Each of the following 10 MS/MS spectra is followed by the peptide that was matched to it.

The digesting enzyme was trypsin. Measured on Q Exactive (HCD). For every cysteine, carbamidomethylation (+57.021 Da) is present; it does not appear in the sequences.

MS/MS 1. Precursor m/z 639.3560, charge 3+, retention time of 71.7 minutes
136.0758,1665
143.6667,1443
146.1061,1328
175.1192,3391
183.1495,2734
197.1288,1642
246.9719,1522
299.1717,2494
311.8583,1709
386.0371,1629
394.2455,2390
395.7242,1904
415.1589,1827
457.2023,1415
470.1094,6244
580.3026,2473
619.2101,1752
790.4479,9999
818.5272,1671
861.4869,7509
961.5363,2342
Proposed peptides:
  QVAIISNETVAPLYLER (90%)
Calculated monoisotopic mass: 1915.0415 Da; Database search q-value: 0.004; Order not shown by the fragments: Q1-A3, I4-V10, P12-L13, Y14-E16
Fragment annotation:
136.0758,1665 (Y immonium)
143.6667,1443 (?)
146.1061,1328 (?)
175.1192,3391 (y1)
183.1495,2734 (?)
197.1288,1642 (?)
246.9719,1522 (?)
299.1717,2494 (b3)
311.8583,1709 (?)
386.0371,1629 (?)
394.2455,2390 (b4-H2O)
395.7242,1904 (y6²⁺)
415.1589,1827 (?)
457.2023,1415 (?)
470.1094,6244 (?)
580.3026,2473 (y4)
619.2101,1752 (?)
790.4479,9999 (y6)
818.5272,1671 (?)
861.4869,7509 (y7)
961.5363,2342 (?)

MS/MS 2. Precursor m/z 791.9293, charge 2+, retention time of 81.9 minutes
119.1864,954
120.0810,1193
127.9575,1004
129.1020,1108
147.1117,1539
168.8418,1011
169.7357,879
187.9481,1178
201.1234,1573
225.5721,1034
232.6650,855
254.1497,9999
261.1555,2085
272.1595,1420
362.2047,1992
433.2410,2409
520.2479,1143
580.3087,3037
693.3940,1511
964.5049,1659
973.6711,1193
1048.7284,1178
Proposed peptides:
  GTLVTFGDVLFATNK (99%)
Calculated monoisotopic mass: 1581.8403 Da; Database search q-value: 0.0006; Order not shown by the fragments: G1-L3, V4-F6, G7-V9
Fragment annotation:
119.1864,954 (?)
120.0810,1193 (F immonium)
127.9575,1004 (?)
129.1020,1108 (y1-H2O)
147.1117,1539 (y1)
168.8418,1011 (?)
169.7357,879 (?)
187.9481,1178 (?)
201.1234,1573 (int(VT))
225.5721,1034 (?)
232.6650,855 (?)
254.1497,9999 (b3-H2O)
261.1555,2085 (y2)
272.1595,1420 (b3)
362.2047,1992 (y3)
433.2410,2409 (y4)
520.2479,1143 (?)
580.3087,3037 (y5)
693.3940,1511 (y6)
964.5049,1659 (y9)
973.6711,1193 (?)
1048.7284,1178 (?)

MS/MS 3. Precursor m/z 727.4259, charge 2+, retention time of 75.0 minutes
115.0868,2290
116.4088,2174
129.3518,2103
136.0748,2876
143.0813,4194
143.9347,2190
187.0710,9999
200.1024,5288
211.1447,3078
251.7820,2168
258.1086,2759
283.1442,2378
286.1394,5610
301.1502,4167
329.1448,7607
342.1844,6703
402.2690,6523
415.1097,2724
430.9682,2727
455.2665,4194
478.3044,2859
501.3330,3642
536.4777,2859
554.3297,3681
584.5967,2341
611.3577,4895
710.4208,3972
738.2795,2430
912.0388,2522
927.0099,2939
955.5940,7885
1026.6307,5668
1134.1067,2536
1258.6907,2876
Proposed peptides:
  AAGEVAPLMLVGVVK (99%)
Calculated monoisotopic mass: 1452.8374 Da; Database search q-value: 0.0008; Order not shown by the fragments: P7-L10, G12-K15
Fragment annotation:
115.0868,2290 (a2)
116.4088,2174 (?)
129.3518,2103 (?)
136.0748,2876 (?)
143.0813,4194 (b2)
143.9347,2190 (?)
187.0710,9999 (?)
200.1024,5288 (b3)
211.1447,3078 (?)
251.7820,2168 (?)
258.1086,2759 (int(AGE))
283.1442,2378 (?)
286.1394,5610 (int(GEV))
301.1502,4167 (a4)
329.1448,7607 (b4)
342.1844,6703 (int(PLM))
402.2690,6523 (y4)
415.1097,2724 (?)
430.9682,2727 (?)
455.2665,4194 (int(PLML))
478.3044,2859 (y9²⁺)
501.3330,3642 (y5)
536.4777,2859 (?)
554.3297,3681 (?)
584.5967,2341 (?)
611.3577,4895 (int(PLMLVG))
710.4208,3972 (?)
738.2795,2430 (?)
912.0388,2522 (?)
927.0099,2939 (?)
955.5940,7885 (y9)
1026.6307,5668 (y10)
1134.1067,2536 (?)
1258.6907,2876 (?)

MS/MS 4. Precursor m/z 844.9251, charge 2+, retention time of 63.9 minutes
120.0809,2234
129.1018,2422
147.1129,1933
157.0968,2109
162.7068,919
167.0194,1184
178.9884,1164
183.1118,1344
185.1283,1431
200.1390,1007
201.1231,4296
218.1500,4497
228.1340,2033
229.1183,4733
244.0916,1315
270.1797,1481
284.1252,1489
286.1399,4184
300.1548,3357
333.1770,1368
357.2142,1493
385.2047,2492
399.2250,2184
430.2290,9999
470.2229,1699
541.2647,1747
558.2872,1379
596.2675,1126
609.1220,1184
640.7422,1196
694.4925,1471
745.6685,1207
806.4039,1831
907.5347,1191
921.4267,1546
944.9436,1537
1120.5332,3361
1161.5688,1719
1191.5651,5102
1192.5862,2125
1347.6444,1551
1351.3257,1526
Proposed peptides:
  IDIGVAAQDFTQPDAK (99%)
Calculated monoisotopic mass: 1687.8417 Da; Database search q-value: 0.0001; Order not shown by the fragments: I1-D2, A7-Q8, F10-T11
Fragment annotation:
120.0809,2234 (F immonium)
129.1018,2422 (y1-H2O)
147.1129,1933 (y1)
157.0968,2109 (int(GV))
162.7068,919 (?)
167.0194,1184 (?)
178.9884,1164 (?)
183.1118,1344 (?)
185.1283,1431 (?)
200.1390,1007 (y2-H2O)
201.1231,4296 (a2)
218.1500,4497 (y2)
228.1340,2033 (int(GVA))
229.1183,4733 (b2)
244.0916,1315 (int(QD))
270.1797,1481 (int(IGV))
284.1252,1489 (int(PDA))
286.1399,4184 (int(DIG))
300.1548,3357 (?)
333.1770,1368 (y3)
357.2142,1493 (?)
385.2047,2492 (?)
399.2250,2184 (b4)
430.2290,9999 (y4)
470.2229,1699 (?)
541.2647,1747 (y5-NH3)
558.2872,1379 (y5)
596.2675,1126 (?)
609.1220,1184 (?)
640.7422,1196 (?)
694.4925,1471 (?)
745.6685,1207 (?)
806.4039,1831 (y7)
907.5347,1191 (?)
921.4267,1546 (y8)
944.9436,1537 (?)
1120.5332,3361 (y10)
1161.5688,1719 (?)
1191.5651,5102 (y11)
1192.5862,2125 (?)
1347.6444,1551 (y13)
1351.3257,1526 (?)

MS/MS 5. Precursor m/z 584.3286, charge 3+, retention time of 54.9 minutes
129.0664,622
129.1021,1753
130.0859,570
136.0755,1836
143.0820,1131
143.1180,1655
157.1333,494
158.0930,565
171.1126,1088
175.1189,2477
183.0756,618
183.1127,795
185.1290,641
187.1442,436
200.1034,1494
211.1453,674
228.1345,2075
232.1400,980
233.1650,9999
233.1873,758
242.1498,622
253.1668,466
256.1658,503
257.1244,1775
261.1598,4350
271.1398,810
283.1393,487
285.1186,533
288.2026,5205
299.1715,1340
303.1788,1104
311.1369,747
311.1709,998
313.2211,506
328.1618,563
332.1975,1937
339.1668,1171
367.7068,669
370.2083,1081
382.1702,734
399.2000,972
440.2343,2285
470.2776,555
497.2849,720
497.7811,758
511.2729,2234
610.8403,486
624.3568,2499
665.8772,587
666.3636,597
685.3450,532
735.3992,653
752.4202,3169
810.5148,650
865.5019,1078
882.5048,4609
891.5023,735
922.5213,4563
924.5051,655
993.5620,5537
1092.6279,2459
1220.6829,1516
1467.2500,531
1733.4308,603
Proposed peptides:
  FIAAQGAVAGIQLAHAGR (99%)
Calculated monoisotopic mass: 1749.9638 Da; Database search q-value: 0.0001; Order not shown by the fragments: F1-I2, A4-Q5, G6-A7
Fragment annotation:
129.0664,622 (int(GA))
129.1021,1753 (?)
130.0859,570 (?)
136.0755,1836 (?)
143.0820,1131 (int(AA))
143.1180,1655 (int(AV-CO))
157.1333,494 (int(IA-CO))
158.0930,565 (y1-NH3)
171.1126,1088 (int(AV))
175.1189,2477 (y1)
183.0756,618 (?)
183.1127,795 (?)
185.1290,641 (int(IA))
187.1442,436 (?)
200.1034,1494 (int(AQ))
211.1453,674 (?)
228.1345,2075 (int(GAV))
232.1400,980 (y2)
233.1650,9999 (a2)
233.1873,758 (?)
242.1498,622 (int(IQ))
253.1668,466 (?)
256.1658,503 (int(IAA))
257.1244,1775 (int(AQG))
261.1598,4350 (b2)
271.1398,810 (int(AAQ))
283.1393,487 (?)
285.1186,533 (?)
288.2026,5205 (?)
299.1715,1340 (int(GIQ))
303.1788,1104 (y3)
311.1369,747 (?)
311.1709,998 (?)
313.2211,506 (?)
328.1618,563 (int(AAQG))
332.1975,1937 (b3)
339.1668,1171 (?)
367.7068,669 (?)
370.2083,1081 (int(AGIQ))
382.1702,734 (?)
399.2000,972 (?)
440.2343,2285 (y4)
470.2776,555 (?)
497.2849,720 (y10²⁺)
497.7811,758 (?)
511.2729,2234 (y5)
610.8403,486 (y13²⁺)
624.3568,2499 (y6)
665.8772,587 (?)
666.3636,597 (y14-NH3²⁺)
685.3450,532 (?)
735.3992,653 (y7-NH3)
752.4202,3169 (y7)
810.5148,650 (?)
865.5019,1078 (y8)
882.5048,4609 (?)
891.5023,735 (?)
922.5213,4563 (y9)
924.5051,655 (?)
993.5620,5537 (y10)
1092.6279,2459 (y11)
1220.6829,1516 (y13)
1467.2500,531 (?)
1733.4308,603 (?)

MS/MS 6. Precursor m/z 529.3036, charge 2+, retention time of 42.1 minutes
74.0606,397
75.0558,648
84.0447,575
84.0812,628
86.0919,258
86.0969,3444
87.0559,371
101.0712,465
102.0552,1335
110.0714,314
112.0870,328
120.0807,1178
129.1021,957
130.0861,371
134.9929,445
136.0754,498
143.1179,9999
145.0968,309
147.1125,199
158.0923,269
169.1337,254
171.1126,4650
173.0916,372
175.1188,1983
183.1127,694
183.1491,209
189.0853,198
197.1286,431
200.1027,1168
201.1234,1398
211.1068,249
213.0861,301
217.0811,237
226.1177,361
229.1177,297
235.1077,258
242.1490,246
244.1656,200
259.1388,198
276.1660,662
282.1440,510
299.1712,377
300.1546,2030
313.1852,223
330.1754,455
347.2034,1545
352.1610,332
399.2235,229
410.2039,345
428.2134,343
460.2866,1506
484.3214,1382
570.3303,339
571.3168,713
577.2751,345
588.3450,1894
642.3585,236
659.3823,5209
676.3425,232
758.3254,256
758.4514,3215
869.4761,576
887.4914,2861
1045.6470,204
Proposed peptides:
  GIEVAQIATR (99%)
Calculated monoisotopic mass: 1056.5928 Da; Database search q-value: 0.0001; Order not shown by the fragments: G1-I2
Fragment annotation:
74.0606,397 (T immonium)
75.0558,648 (?)
84.0447,575 (E-H2O immonium)
84.0812,628 (?)
86.0919,258 (?)
86.0969,3444 (L/I immonium)
87.0559,371 (?)
101.0712,465 (Q immonium)
102.0552,1335 (E immonium)
110.0714,314 (?)
112.0870,328 (R-NH3 immonium)
120.0807,1178 (?)
129.1021,957 (?)
130.0861,371 (?)
134.9929,445 (?)
136.0754,498 (?)
143.1179,9999 (a2)
145.0968,309 (int(AT-CO))
147.1125,199 (?)
158.0923,269 (y1-NH3)
169.1337,254 (?)
171.1126,4650 (b2)
173.0916,372 (int(AT))
175.1188,1983 (y1)
183.1127,694 (?)
183.1491,209 (?)
189.0853,198 (?)
197.1286,431 (?)
200.1027,1168 (int(AQ))
201.1234,1398 (int(EV-CO))
211.1068,249 (int(EV-H2O))
213.0861,301 (?)
217.0811,237 (?)
226.1177,361 (?)
229.1177,297 (int(EV))
235.1077,258 (?)
242.1490,246 (int(QI))
244.1656,200 (?)
259.1388,198 (y2-NH3)
276.1660,662 (y2)
282.1440,510 (b3-H2O)
299.1712,377 (int(VAQ))
300.1546,2030 (b3)
313.1852,223 (int(AQI))
330.1754,455 (y3-NH3)
347.2034,1545 (y3)
352.1610,332 (?)
399.2235,229 (b4)
410.2039,345 (?)
428.2134,343 (int(EVAQ))
460.2866,1506 (y4)
484.3214,1382 (?)
570.3303,339 (y5-H2O)
571.3168,713 (y5-NH3)
577.2751,345 (?)
588.3450,1894 (y5)
642.3585,236 (y6-NH3)
659.3823,5209 (y6)
676.3425,232 (?)
758.3254,256 (?)
758.4514,3215 (y7)
869.4761,576 (y8-H2O)
887.4914,2861 (y8)
1045.6470,204 (?)

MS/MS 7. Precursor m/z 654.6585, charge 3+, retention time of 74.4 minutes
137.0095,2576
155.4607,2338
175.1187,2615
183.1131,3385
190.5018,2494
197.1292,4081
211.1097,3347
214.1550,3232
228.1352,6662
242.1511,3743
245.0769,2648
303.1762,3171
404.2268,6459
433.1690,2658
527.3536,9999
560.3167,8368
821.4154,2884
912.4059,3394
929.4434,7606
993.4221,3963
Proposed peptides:
  LNATLDEVLGDNM[Oxidation]GVTGAR (90%)
Calculated monoisotopic mass: 1960.9524 Da; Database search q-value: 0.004; Order not shown by the fragments: L1-N2, A3-L9, G10-M13, G14-V15, G17-A18
Fragment annotation:
137.0095,2576 (?)
155.4607,2338 (?)
175.1187,2615 (y1)
183.1131,3385 (?)
190.5018,2494 (?)
197.1292,4081 (?)
211.1097,3347 (b2-NH3)
214.1550,3232 (?)
228.1352,6662 (b2)
242.1511,3743 (?)
245.0769,2648 (int(DE))
303.1762,3171 (y3)
404.2268,6459 (y4)
433.1690,2658 (?)
527.3536,9999 (?)
560.3167,8368 (y6)
821.4154,2884 (?)
912.4059,3394 (?)
929.4434,7606 (y10-CH4SO)
993.4221,3963 (y10)

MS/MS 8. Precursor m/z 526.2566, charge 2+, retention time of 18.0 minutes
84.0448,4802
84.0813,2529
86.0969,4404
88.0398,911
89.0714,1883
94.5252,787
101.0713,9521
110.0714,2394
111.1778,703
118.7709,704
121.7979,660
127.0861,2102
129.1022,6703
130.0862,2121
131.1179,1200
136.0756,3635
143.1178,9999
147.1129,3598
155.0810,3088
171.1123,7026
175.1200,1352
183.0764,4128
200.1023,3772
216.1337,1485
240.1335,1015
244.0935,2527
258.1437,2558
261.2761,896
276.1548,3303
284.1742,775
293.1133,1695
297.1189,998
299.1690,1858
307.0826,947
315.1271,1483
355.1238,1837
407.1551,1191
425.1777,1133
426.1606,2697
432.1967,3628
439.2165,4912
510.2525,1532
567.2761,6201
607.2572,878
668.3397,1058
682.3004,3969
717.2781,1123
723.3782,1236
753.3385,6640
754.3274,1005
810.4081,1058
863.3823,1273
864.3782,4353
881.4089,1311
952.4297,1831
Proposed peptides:
  VAQADGAYEK (99%)
Calculated monoisotopic mass: 1050.4982 Da; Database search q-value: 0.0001; Order not shown by the fragments: none
Fragment annotation:
84.0448,4802 (E-H2O immonium)
84.0813,2529 (K-NH3 immonium)
86.0969,4404 (?)
88.0398,911 (D immonium)
89.0714,1883 (?)
94.5252,787 (?)
101.0713,9521 (Q immonium)
110.0714,2394 (?)
111.1778,703 (?)
118.7709,704 (?)
121.7979,660 (?)
127.0861,2102 (?)
129.1022,6703 (y1-H2O)
130.0862,2121 (y1-NH3)
131.1179,1200 (?)
136.0756,3635 (Y immonium)
143.1178,9999 (a2)
147.1129,3598 (y1)
155.0810,3088 (?)
171.1123,7026 (b2)
175.1200,1352 (?)
183.0764,4128 (?)
200.1023,3772 (int(AQ))
216.1337,1485 (?)
240.1335,1015 (?)
244.0935,2527 (int(ADG))
258.1437,2558 (y2-H2O)
261.2761,896 (?)
276.1548,3303 (y2)
284.1742,775 (?)
293.1133,1695 (int(YE))
297.1189,998 (?)
299.1690,1858 (b3)
307.0826,947 (?)
315.1271,1483 (int(QAD))
355.1238,1837 (?)
407.1551,1191 (int(DGAY))
425.1777,1133 (?)
426.1606,2697 (?)
432.1967,3628 (y8-H2O²⁺)
439.2165,4912 (y3)
510.2525,1532 (y4)
567.2761,6201 (y5)
607.2572,878 (?)
668.3397,1058 (?)
682.3004,3969 (y6)
717.2781,1123 (?)
723.3782,1236 (?)
753.3385,6640 (y7)
754.3274,1005 (?)
810.4081,1058 (?)
863.3823,1273 (y8-H2O)
864.3782,4353 (y8-NH3)
881.4089,1311 (?)
952.4297,1831 (y9)

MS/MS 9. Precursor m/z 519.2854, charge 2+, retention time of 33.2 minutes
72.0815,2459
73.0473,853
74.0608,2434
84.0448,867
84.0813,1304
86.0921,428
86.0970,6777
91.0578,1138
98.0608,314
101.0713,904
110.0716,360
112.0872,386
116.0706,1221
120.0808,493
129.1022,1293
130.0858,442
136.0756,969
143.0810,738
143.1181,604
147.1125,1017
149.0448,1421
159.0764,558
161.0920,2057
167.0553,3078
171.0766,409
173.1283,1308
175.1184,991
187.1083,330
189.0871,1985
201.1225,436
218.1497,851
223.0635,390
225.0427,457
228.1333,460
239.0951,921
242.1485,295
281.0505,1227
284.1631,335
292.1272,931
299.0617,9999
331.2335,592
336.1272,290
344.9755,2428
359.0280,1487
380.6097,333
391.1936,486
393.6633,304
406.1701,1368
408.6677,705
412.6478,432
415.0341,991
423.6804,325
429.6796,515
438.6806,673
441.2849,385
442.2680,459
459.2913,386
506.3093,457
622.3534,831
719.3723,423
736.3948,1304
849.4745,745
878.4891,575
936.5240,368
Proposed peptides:
  TSLNYQIAK (99%)
Calculated monoisotopic mass: 1036.5553 Da; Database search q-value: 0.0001; Order not shown by the fragments: none
Fragment annotation:
72.0815,2459 (?)
73.0473,853 (?)
74.0608,2434 (a1)
84.0448,867 (Q-NH3 immonium)
84.0813,1304 (K-NH3 immonium)
86.0921,428 (?)
86.0970,6777 (L/I immonium)
91.0578,1138 (?)
98.0608,314 (?)
101.0713,904 (Q immonium)
110.0716,360 (?)
112.0872,386 (?)
116.0706,1221 (?)
120.0808,493 (?)
129.1022,1293 (y1-H2O)
130.0858,442 (y1-NH3)
136.0756,969 (Y immonium)
143.0810,738 (?)
143.1181,604 (?)
147.1125,1017 (y1)
149.0448,1421 (?)
159.0764,558 (?)
161.0920,2057 (a2)
167.0553,3078 (?)
171.0766,409 (b2-H2O)
173.1283,1308 (?)
175.1184,991 (?)
187.1083,330 (?)
189.0871,1985 (b2)
201.1225,436 (y2-NH3)
218.1497,851 (y2)
223.0635,390 (?)
225.0427,457 (?)
228.1333,460 (?)
239.0951,921 (?)
242.1485,295 (?)
281.0505,1227 (?)
284.1631,335 (b3-H2O)
292.1272,931 (?)
299.0617,9999 (?)
331.2335,592 (y3)
336.1272,290 (?)
344.9755,2428 (?)
359.0280,1487 (?)
380.6097,333 (?)
391.1936,486 (int(LNY))
393.6633,304 (?)
406.1701,1368 (int(NYQ))
408.6677,705 (?)
412.6478,432 (?)
415.0341,991 (?)
423.6804,325 (?)
429.6796,515 (?)
438.6806,673 (?)
441.2849,385 (?)
442.2680,459 (y4-NH3)
459.2913,386 (y4)
506.3093,457 (?)
622.3534,831 (y5)
719.3723,423 (y6-NH3)
736.3948,1304 (y6)
849.4745,745 (y7)
878.4891,575 (?)
936.5240,368 (y8)

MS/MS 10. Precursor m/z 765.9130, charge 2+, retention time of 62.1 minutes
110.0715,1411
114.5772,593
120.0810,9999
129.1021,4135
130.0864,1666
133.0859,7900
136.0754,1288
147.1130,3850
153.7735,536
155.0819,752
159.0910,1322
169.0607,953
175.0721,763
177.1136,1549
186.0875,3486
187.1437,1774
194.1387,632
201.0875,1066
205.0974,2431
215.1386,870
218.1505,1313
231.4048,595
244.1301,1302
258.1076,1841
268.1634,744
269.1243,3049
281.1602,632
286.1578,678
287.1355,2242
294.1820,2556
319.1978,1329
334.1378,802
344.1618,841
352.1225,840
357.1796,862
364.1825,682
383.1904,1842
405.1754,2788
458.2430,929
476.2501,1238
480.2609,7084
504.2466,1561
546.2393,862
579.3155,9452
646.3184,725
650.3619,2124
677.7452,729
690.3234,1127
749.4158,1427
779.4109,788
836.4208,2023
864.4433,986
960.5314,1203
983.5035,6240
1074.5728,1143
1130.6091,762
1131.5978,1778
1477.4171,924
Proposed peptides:
  GQTLGPLDGIPYTAK (99%)
Calculated monoisotopic mass: 1529.8090 Da; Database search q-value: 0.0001; Order not shown by the fragments: G1-Q2, P6-L7, G9-I10, P11-Y12
Fragment annotation:
110.0715,1411 (?)
114.5772,593 (?)
120.0810,9999 (?)
129.1021,4135 (y1-H2O)
130.0864,1666 (y1-NH3)
133.0859,7900 (?)
136.0754,1288 (Y immonium)
147.1130,3850 (y1)
153.7735,536 (?)
155.0819,752 (?)
159.0910,1322 (?)
169.0607,953 (b2-NH3)
175.0721,763 (?)
177.1136,1549 (?)
186.0875,3486 (b2)
187.1437,1774 (?)
194.1387,632 (?)
201.0875,1066 (?)
205.0974,2431 (?)
215.1386,870 (?)
218.1505,1313 (y2)
231.4048,595 (?)
244.1301,1302 (?)
258.1076,1841 (?)
268.1634,744 (int(LGP))
269.1243,3049 (b3-H2O)
281.1602,632 (?)
286.1578,678 (?)
287.1355,2242 (b3)
294.1820,2556 (?)
319.1978,1329 (y3)
334.1378,802 (?)
344.1618,841 (?)
352.1225,840 (?)
357.1796,862 (?)
364.1825,682 (?)
383.1904,1842 (b4-NH3)
405.1754,2788 (?)
458.2430,929 (?)
476.2501,1238 (?)
480.2609,7084 (y9-H2O²⁺)
504.2466,1561 (?)
546.2393,862 (?)
579.3155,9452 (y5)
646.3184,725 (?)
650.3619,2124 (?)
677.7452,729 (?)
690.3234,1127 (?)
749.4158,1427 (y7)
779.4109,788 (?)
836.4208,2023 (?)
864.4433,986 (y8)
960.5314,1203 (?)
983.5035,6240 (?)
1074.5728,1143 (y10)
1130.6091,762 (?)
1131.5978,1778 (y11)
1477.4171,924 (?)